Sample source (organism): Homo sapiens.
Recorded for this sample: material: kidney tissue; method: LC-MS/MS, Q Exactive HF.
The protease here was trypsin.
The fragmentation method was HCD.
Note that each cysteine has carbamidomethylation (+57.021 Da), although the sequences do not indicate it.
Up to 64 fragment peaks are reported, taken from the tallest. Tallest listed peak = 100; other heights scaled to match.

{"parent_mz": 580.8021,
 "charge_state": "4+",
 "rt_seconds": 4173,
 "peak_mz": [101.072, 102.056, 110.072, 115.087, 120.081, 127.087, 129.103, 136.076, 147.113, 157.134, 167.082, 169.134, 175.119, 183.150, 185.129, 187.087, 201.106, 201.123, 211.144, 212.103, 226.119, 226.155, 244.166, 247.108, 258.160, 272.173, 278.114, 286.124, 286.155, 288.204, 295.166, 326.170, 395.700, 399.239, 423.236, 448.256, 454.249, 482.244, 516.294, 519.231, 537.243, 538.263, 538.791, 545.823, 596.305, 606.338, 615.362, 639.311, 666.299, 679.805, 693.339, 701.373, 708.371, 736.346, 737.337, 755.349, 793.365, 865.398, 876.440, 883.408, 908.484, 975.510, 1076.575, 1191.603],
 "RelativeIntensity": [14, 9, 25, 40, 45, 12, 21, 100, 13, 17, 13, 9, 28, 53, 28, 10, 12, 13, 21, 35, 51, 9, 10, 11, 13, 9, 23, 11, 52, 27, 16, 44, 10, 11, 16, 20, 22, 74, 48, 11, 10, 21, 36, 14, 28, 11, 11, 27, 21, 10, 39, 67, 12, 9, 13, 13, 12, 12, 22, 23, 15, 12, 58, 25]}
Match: PMGPVPNPQPIDPASLEEFKR at M+1 (0.90)
Chemical formula: C104H163N27O31S
Calculated mass: 2318.1729 Da
Matched intensity: 35%
Cleavages seen: 9 of 20
Protein's organism: Homo sapiens
Residues whose order the peaks leave open: P1-G3, P4-V5, P6-N7, P8-Q9, P10-I11, P13-A14, S15-L16, E17-K20
Matched peaks: 101.072 imm Q; 102.056 imm E; 120.081 imm F; 175.119 y1; 201.106 a2; 286.124 b3; 326.170 int(PID); 454.249 a5; 482.244 b5; 538.791 y9++; 596.305 y10++; 693.339 b7; 701.373 y12++; 708.371 y5; 908.484 y7; 1076.575 y9; 1191.603 y10